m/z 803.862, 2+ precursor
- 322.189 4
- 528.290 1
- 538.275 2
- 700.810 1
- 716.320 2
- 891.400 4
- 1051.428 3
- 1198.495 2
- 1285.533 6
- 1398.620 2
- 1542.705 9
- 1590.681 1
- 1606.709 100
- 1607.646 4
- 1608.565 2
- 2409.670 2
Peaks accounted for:
* 1606.709 = precursor+
* 1285.533 = y(10)+
* 891.400 = y(7)+
* 322.189 = b(3)+
* 1051.428 = y(8)+
* 538.275 = b(5)-H2O+
* 716.320 = b(6)+
* 1198.495 = y(9)+
* 1398.620 = y(11)+
Candidate: AHISFC(cam)PTM(ox)DQQR
Assignment confidence: 90%
Mods: carbamidomethylation on C6 and oxidation on M9
Molecular formula: C66H103N21O22S2
Explained intensity: 86%
Bond coverage: 5 of 12
Order not shown by the fragments: A1-H2, P7-R13

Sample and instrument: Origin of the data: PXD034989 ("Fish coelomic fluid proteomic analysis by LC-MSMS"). Experimental condition: organism: Oncorhynchus mykiss. Proteins were subjected to digestion with trypsin. Spectra from timsTOF Pro.